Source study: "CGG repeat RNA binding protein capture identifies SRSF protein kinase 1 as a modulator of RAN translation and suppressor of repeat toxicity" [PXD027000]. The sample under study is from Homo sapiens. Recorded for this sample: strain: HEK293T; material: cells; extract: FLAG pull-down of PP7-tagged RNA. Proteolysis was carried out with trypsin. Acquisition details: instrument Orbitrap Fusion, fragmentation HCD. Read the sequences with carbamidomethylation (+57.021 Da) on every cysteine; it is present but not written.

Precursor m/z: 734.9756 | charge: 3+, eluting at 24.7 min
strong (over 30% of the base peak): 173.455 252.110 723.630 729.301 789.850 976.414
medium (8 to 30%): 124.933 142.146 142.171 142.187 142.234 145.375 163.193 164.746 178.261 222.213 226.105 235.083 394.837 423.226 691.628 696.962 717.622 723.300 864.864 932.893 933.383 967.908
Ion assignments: y12^2+ (789.85); y15^2+ (932.89); y16^2+ (976.41); y17^3+ (696.96); b2 (252.11); y16-NH3^2+ (967.91); b2-NH3 (235.08); precursor-NH3^3+ (729.30)
Call: NHSGNDER[+10.0083]DEEDEER[+10.0083]ESK[+8.0142] (0.60)
Neutral mass: 2201.905 Da